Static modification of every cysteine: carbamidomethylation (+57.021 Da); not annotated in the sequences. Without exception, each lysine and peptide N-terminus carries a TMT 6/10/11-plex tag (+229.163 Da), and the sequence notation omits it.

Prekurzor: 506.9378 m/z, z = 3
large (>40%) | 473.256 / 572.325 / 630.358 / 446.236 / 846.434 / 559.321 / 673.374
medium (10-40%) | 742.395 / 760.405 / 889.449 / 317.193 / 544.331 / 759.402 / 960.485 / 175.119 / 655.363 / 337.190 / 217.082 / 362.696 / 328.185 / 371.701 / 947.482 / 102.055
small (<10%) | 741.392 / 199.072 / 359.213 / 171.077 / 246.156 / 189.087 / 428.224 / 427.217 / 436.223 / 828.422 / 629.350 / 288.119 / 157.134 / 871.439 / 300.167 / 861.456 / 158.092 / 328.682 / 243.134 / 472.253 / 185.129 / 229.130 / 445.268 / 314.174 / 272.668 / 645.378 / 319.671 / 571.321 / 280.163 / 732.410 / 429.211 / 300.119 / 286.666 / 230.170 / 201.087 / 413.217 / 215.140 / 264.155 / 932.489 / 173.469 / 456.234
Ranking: {"ENVTSEALEAAR": "firm, 99%"}
Formula: C60[13C]4H108N17[15N]O24; Mass error: +1.8 ppm; Share of listed intensity explained: 90%; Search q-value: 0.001; Source protein: Uncharacterized protein (CHLRE_09g388200v5, A8IZK3); Protein's organism: Chlamydomonas reinhardtii; Residues whose order the peaks leave open: none
What each peak is: 175.119 [y1]; 246.156 [y2]; 317.193 [y3]; 446.236 [y4]; 559.321 [y5]; 280.163 [y5++]; 630.358 [y6]; 759.402 [y7]; 846.434 [y8]; 947.482 [y9]; 359.213 [b1]; 473.256 [b2]; 572.325 [b3]; 673.374 [b4]; 760.405 [b5]; 889.449 [b6]; 960.485 [b7]; 158.092 [y1-NH3]; 229.130 [y2-NH3]; 300.167 [y3-NH3]; 428.224 [y4-H2O]; 429.211 [y4-NH3]; 741.392 [y7-H2O]; 828.422 [y8-H2O]; 456.234 [b2-NH3]; 655.363 [b4-H2O]; 742.395 [b5-H2O]; 871.439 [b6-H2O]; 544.331 [a3]; 645.378 [a4]; 732.410 [a5]; 861.456 [a6]; 932.489 [a7]; 157.134 [internal AL-CO]; 171.077 [internal TS-H2O]; 185.129 [internal AL]; 189.087 [internal TS]; 199.072 [internal SE-H2O]; 201.087 [internal EA]; 215.140 [internal LE-CO]; 217.082 [internal SE]; 243.134 [internal LE]; 288.119 [internal SEA]; 314.174 [internal EAL]; 102.055 [imm(E)]; 230.170 [intact tag]

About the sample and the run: Sample origin: Chlamydomonas reinhardtii. Sample details: material: extracellular vesicles from culture medium. Proteolysis was carried out with trypsin. The fragmentation method was HCD, and the measurements were made on Orbitrap Fusion.